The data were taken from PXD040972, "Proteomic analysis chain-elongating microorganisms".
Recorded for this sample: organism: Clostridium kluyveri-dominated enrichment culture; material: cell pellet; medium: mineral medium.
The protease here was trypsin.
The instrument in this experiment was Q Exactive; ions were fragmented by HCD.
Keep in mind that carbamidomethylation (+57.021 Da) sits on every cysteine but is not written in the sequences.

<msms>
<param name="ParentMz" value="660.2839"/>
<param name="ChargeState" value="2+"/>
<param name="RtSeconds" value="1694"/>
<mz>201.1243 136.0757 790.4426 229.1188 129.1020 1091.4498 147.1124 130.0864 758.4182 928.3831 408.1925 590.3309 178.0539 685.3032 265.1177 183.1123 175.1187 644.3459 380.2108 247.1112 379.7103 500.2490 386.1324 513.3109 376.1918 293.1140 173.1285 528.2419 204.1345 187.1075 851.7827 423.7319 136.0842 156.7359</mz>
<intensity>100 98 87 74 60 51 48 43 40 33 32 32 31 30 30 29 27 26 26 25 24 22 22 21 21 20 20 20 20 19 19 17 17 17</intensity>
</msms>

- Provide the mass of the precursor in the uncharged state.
  Neutral mass = 2 × (m/z − 1.00728) = 1318.553 Da.

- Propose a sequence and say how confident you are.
  - VEYENYNCTK | 0.99

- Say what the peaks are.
  201.1243: a2; 136.0757: imm Y; 229.1188: b2; 129.1020: y1-H2O; 1091.4498: y8; 147.1124: y1; 130.0864: y1-NH3; 928.3831: y7; 408.1925: y3; 685.3032: y5; 265.1177: internal EY-CO; 293.1140: internal EY